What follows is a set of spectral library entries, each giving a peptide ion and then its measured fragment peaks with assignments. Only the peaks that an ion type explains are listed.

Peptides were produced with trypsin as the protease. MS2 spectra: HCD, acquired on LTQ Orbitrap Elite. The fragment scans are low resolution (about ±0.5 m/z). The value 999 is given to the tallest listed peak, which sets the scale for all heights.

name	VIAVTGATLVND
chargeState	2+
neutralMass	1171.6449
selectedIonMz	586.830
m/z:185.2 ab:651 ann:a2
m/z:213.2 ab:684 ann:b2
m/z:231.1 ab:531 ann:y2-NH3
m/z:248.1 ab:999 ann:y2
m/z:284.2 ab:355 ann:b3
m/z:330.1 ab:134 ann:y3-NH3
m/z:347.2 ab:132 ann:y3
m/z:484.3 ab:119 ann:b5
m/z:543.3 ab:246 ann:y5-H2O
m/z:612.4 ab:156 ann:b7
m/z:614.3 ab:163 ann:y6-H2O
m/z:695.4 ab:497 ann:b8-H2O
m/z:696.4 ab:166 ann:b8-H2O isotope
m/z:713.4 ab:361 ann:b8
m/z:714.4 ab:113 ann:b8 isotope
m/z:808.5 ab:338 ann:b9-H2O
m/z:826.5 ab:115 ann:b9
m/z:1073.5 ab:273 ann:y11
Reliability: confident

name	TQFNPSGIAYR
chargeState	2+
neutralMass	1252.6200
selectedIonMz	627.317
m/z:136.1 ab:43 ann:imm(Y)
m/z:175.1 ab:41 ann:y1
m/z:202.2 ab:61 ann:a2
m/z:212.1 ab:64 ann:b2-H2O
m/z:230.1 ab:736 ann:b2
m/z:338.2 ab:48 ann:y2
m/z:360.2 ab:33 ann:b3-NH3
m/z:377.2 ab:153 ann:b3
m/z:382.3 ab:159 ann:y7^2+
m/z:409.2 ab:130 ann:y3
m/z:439.2 ab:38 ann:y8^2+
m/z:463.2 ab:29 ann:a4
m/z:491.2 ab:122 ann:b4
m/z:492.2 ab:38 ann:b4 isotope
m/z:522.3 ab:45 ann:y4
m/z:579.4 ab:79 ann:y5
m/z:588.4 ab:32 ann:b5
m/z:618.4 ab:102 ann:precursor-H2O^2+
m/z:666.3 ab:83 ann:y6
m/z:746.5 ab:35 ann:y7-NH3
m/z:763.4 ab:999 ann:y7
m/z:764.5 ab:350 ann:y7 isotope
m/z:877.5 ab:421 ann:y8
m/z:878.5 ab:159 ann:y8 isotope
m/z:1024.6 ab:818 ann:y9
m/z:1025.5 ab:371 ann:y9 isotope
Reliability: confident

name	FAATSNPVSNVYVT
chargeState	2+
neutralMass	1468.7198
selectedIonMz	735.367
m/z:136.1 ab:999 ann:imm(Y)
m/z:191.1 ab:87 ann:a2
m/z:201.1 ab:110 ann:b2-H2O or y2-H2O
m/z:219.1 ab:510 ann:y2 or b2
m/z:290.2 ab:80 ann:b3
m/z:460.2 ab:56 ann:b5-H2O
m/z:574.4 ab:71 ann:b6-H2O
m/z:592.3 ab:127 ann:b6
m/z:771.4 ab:75 ann:b8-NH3
m/z:788.5 ab:83 ann:b8
m/z:857.4 ab:88 ann:b9-H2O
m/z:875.5 ab:57 ann:b9
m/z:971.5 ab:190 ann:b10-H2O
m/z:989.5 ab:194 ann:b10
m/z:990.5 ab:78 ann:b10 isotope
m/z:1070.6 ab:117 ann:b11-H2O
m/z:1071.6 ab:132 ann:b11-NH3
m/z:1088.6 ab:441 ann:b11
m/z:1089.6 ab:160 ann:b11 isotope
Reliability: confident